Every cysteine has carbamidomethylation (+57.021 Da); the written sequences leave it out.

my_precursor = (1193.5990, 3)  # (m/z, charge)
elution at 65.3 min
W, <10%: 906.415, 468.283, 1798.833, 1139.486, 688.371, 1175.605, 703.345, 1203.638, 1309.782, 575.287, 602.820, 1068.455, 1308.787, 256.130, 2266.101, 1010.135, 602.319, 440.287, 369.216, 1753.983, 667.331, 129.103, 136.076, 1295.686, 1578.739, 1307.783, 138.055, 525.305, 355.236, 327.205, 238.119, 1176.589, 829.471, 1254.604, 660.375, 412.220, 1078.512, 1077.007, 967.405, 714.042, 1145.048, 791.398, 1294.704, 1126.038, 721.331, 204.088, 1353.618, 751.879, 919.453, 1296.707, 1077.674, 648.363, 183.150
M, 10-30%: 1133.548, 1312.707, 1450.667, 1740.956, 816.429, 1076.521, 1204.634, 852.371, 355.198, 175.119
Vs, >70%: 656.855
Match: [Carbamyl]-TQAGSEVSALLGRIPSAVGYQPTLATDMGTMQER - 90%
Elemental formula: C150H248N44O53S2
Theoretical neutral mass: 3577.7505 Da
Precursor error: +6.9 ppm
Matched intensity: 33%
Bond coverage: 12 of 33
Source protein: ATP synthase F(1) complex subunit beta, mitochondrial (ATP5F1B, P06576)
Species: Homo sapiens
Precursor neutral mass: 3577.775 Da
Order not fixed by the main ion series: T1-R13, P15-V18, G19-Y20, T23-L24, G29-E33
Peak identities: 136.076 (Imm-Y); 175.119 (y1); 238.119 (internal PSA-H2O); 256.130 (internal PSA); 355.198 (internal PSAV); 355.236 (internal ALLG); 369.216 (internal IPSA); 412.220 (internal PSAVG); 575.287 (internal PSAVGY); 721.331 (y6); 852.371 (y7); 967.405 (y8); 1068.455 (y9); 1077.007 (y20++); 1133.548 (y21++); 1139.486 (y10); 1295.686 (b13-H2O); 1353.618 (y12); 1450.667 (y13); 1578.739 (y14); 1798.833 (y16); 2266.101 (y21)

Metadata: The sample was obtained from Homo sapiens. Conditions of this sample: material: kidney tissue; method: LC-MS/MS, Q Exactive HF. Fragmentation method: HCD.